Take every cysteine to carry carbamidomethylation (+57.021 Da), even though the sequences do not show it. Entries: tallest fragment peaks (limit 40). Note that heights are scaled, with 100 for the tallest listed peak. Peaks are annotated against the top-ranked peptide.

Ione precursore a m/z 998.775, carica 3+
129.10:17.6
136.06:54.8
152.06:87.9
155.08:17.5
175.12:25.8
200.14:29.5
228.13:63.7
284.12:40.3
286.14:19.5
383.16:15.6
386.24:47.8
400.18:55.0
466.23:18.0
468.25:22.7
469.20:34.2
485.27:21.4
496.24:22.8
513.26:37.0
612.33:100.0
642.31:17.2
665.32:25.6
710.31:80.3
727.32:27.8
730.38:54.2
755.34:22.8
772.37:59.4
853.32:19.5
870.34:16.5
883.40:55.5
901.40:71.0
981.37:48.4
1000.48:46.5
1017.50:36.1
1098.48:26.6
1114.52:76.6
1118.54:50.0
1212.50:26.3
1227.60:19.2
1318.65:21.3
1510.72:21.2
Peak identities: 710.31 = y6 | 870.34 = y7 | 1212.50 = y10 | 286.14 = b3 | 400.18 = b4 | 513.26 = b5 | 642.31 = b6 | 129.10 = y1-H2O | 386.24 = y4-H3PO4 | 612.33 = y6-H3PO4 | 772.37 = y7-H3PO4 | 853.32 = y7-NH3 | 901.40 = y8-H3PO4 | 981.37 = y8-H2O | 1000.48 = y9-H3PO4 | 1114.52 = y10-H3PO4 | 1227.60 = y11-H3PO4 | 1510.72 = y14-H3PO4 | 383.16 = b4-NH3 | 496.24 = b5-NH3 | 485.27 = a5 | 155.08 = int(GP) | 200.14 = int(IN-CO) | 228.13 = int(IN) | 284.12 = int(EGP)
Call: GDINIEGPSM(ox)NIEGPELNVECPEGS(ph)LK
P(correct): 0.99
Mods: oxidation on M10 and phosphorylation on S25
Elemental formula: C121H197N32O50PS2
Share of listed intensity explained: 64%
Cleavages seen: 7 of 26
Neutral mass: 2993.303 Da
Residues whose order the peaks leave open: G1-I3, G7-L17, N18-E20, P22-K27

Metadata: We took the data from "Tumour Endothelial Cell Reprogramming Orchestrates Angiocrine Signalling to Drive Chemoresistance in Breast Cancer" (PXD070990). Sample origin: Mus musculus. Sample details: strain: MMTV-PyMT tumour-derived cancer cells; material: cultured tumour epithelial cells; time: 2 days; extract: phosphopeptides (TiO2 enrichment). Proteins were digested with trypsin. Instrument | Q Exactive.